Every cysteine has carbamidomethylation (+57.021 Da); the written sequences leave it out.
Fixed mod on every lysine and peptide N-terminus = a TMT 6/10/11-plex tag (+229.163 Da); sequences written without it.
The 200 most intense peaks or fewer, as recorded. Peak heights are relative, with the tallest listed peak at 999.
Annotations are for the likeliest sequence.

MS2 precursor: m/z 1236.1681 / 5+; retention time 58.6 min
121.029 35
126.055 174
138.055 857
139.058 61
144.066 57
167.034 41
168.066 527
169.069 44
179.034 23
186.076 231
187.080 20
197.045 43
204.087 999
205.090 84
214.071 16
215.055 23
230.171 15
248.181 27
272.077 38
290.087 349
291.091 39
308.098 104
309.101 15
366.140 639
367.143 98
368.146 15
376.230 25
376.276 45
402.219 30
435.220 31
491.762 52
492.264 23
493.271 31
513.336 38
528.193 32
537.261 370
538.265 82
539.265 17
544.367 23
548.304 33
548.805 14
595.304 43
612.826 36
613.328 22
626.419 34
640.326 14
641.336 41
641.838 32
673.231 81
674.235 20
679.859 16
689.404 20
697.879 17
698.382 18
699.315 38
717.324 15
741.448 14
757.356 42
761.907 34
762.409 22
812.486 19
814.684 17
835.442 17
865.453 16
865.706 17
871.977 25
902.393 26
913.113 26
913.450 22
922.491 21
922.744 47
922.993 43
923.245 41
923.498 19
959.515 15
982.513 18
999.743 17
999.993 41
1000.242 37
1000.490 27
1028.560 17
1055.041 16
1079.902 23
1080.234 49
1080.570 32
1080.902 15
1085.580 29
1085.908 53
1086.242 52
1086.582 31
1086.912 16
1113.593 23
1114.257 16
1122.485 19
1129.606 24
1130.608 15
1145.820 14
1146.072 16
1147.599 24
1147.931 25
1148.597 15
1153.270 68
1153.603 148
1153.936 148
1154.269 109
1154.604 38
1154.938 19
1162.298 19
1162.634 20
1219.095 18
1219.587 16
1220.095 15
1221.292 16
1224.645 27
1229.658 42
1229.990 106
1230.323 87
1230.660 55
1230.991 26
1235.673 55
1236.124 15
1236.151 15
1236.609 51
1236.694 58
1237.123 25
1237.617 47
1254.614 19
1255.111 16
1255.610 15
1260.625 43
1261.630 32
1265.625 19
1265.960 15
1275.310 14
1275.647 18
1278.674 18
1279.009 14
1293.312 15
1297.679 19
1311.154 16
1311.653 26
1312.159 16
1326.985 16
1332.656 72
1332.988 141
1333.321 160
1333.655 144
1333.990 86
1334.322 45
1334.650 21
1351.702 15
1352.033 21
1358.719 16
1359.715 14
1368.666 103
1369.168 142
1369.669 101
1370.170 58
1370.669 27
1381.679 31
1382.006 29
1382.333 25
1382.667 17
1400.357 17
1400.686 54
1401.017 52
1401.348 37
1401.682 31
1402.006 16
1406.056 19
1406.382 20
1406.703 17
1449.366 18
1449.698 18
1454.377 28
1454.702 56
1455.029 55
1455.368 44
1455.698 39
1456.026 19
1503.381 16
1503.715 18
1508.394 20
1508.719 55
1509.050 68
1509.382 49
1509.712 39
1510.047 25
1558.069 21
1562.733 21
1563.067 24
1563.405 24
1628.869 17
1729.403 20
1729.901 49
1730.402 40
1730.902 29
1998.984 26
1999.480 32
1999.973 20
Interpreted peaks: 376.276 (y1), 513.336 (y2), 626.419 (y3), 812.486 (y5), 1028.560 (y7), 1129.606 (y8), 1358.719 (y10), 679.859 (y10²⁺), 402.219 (b2), 435.220 (b6²⁺), 982.513 (b7), 491.762 (b7²⁺), 548.304 (b8²⁺), 1224.645 (b9), 612.826 (b9²⁺), 641.336 (b10²⁺), 697.879 (b11²⁺), 761.907 (b12²⁺), 835.442 (b13²⁺), 1055.041 (b17-NH3²⁺), 138.055 (HexNAc fragment oxonium), 144.066 (HexNAc fragment oxonium), 168.066 (HexNAc-2H2O oxonium), 186.076 (HexNAc-H2O oxonium), 204.087 (HexNAc oxonium), 366.140 (HexHexNAc oxonium), 528.193 (Hex2HexNAc oxonium), 1085.580 (Y0³⁺), 1153.270 (Y1³⁺), 1729.403 (Y1²⁺), 230.171 (whole tag), 139.058 (HexNAc fragment oxonium M+1), 169.069 (HexNAc-2H2O oxonium M+1), 187.080 (HexNAc-H2O oxonium M+1), 205.090 (HexNAc oxonium M+1), 367.143 (HexHexNAc oxonium M+1), 368.146 (HexHexNAc oxonium M+2), 492.264 (b7²⁺ M+1), 548.805 (b8²⁺ M+1), 613.328 (b9²⁺ M+1), 641.838 (b10²⁺ M+1), 698.382 (b11²⁺ M+1), 762.409 (b12²⁺ M+1), 1085.908 (Y0³⁺ M+1), 1086.242 (Y0³⁺ M+2), 1086.582 (Y0³⁺ M+3), 1130.608 (y8 M+1), 1153.603 (Y1³⁺ M+1), 1153.936 (Y1³⁺ M+2), 1154.269 (Y1³⁺ M+3), 1359.715 (y10 M+1), 1729.901 (Y1²⁺ M+1), 1730.402 (Y1²⁺ M+2), 1730.902 (Y1²⁺ M+3)
Best candidate: GDTHTQILEGLQFNLTQTSEADIHK carrying about 2920 Da of N-glycan of unsettled composition, taking the precursor as the M+2 isotope peak
P(correct): 0.90
Precursor neutral mass: 6175.804 Da

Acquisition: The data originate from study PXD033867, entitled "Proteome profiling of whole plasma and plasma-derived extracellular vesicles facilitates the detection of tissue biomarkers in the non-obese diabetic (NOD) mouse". Species sampled: Mus musculus. Experimental condition: strain: NOD; fraction: HiRIEF fraction 02. Digest: trypsin. Spectra were acquired by HCD fragmentation; the instrument was Q Exactive HF.